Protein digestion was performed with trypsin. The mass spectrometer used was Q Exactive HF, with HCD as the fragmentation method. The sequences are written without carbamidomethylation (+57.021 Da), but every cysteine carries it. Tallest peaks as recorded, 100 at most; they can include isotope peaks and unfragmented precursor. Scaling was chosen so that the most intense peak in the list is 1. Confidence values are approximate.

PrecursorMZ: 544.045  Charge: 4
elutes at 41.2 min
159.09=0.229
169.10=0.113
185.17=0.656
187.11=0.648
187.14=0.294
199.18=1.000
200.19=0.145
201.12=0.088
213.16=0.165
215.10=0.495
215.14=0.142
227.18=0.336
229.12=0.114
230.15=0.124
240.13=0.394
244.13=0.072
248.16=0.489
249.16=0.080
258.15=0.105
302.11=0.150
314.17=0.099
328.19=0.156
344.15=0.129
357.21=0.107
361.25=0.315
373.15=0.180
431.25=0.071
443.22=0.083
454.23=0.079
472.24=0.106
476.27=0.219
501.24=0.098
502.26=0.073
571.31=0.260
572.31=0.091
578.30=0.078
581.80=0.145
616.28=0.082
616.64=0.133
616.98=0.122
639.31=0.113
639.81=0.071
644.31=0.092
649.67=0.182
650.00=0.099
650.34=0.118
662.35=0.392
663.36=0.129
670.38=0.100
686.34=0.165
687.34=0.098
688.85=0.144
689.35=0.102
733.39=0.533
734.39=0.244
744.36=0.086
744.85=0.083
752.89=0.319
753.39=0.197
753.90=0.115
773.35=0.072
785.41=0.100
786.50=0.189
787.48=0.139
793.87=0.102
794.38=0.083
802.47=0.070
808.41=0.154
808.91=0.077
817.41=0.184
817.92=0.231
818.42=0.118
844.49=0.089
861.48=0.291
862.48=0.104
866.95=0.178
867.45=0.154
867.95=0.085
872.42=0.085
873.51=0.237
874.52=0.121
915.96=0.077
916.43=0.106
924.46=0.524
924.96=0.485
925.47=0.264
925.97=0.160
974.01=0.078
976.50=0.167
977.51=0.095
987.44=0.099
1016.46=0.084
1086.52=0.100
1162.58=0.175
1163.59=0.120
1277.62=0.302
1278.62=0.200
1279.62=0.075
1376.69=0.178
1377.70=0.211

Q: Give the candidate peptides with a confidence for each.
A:
#1 ILVDVEKVDWDKAWDITK: firm

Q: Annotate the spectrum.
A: a2 199.18 | internal-LV-CO 185.17 | internal-VD-CO 187.11 | y6 733.39 | y15^2 924.46 | internal-VD 215.10 | y2 248.16 | y15^2 isotope 924.96 | internal-EK-H2O 240.13 | y5 662.35 | b2 227.18 | y12^2 752.89 | y3 361.25 | y10 1277.62 | internal-IT-CO 187.14 | y7 861.48 | y15^2 2nd isotope 925.47 | y6 isotope 734.39 | y13^2 isotope 817.92 | imm. W 159.09 | y4 476.27 | y11 isotope 1377.70 | y10 isotope 1278.62 | y12^2 isotope 753.39 | y13^2 817.41 | y16^3 649.67 | internal-AWD 373.15 | y14^2 866.95 | y11 1376.69 | y9 1162.58 | y8 976.50 | internal-LV 213.16 | y15^2 3rd isotope 925.97 | internal-LVD 328.19 | y13-H2O^2 808.41 | y14^2 isotope 867.45 | internal-DW 302.11 | a2 isotope 200.19 | y9^2 581.80 | y11^2 688.85 | internal-IT 215.14 | y15^3 616.64 | y5 isotope 663.36 | internal-DVE 344.15 | y2-H2O 230.15 | y15^3 isotope 616.98 | y9 isotope 1163.59 | y16^3 2nd isotope 650.34 | y13^2 2nd isotope 818.42 | y12^2 2nd isotope 753.90 | internal-VE 229.12 | y10^2 639.31 | internal-VEK 357.21 | internal-DVEK 472.24 | internal-EK 258.15 | y7 isotope 862.48 | y11^2 isotope 689.35 | y16^3 isotope 650.00 | internal-VDV 314.17 | y8 isotope 977.51 | internal-VE-CO 201.12 | y14^2 2nd isotope 867.95 | internal-VDVE 443.22 | y2 isotope 249.16 | y14^3 578.30 | y13-H2O^2 isotope 808.91 | y10 2nd isotope 1279.62 | internal-DK 244.13 | y7^2 431.25 | y10^2 isotope 639.81

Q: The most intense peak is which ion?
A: Assignment for m/z 199.18: a2, i.e. the first 2 residues (IL), charge 1+, minus CO.

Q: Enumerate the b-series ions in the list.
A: b2.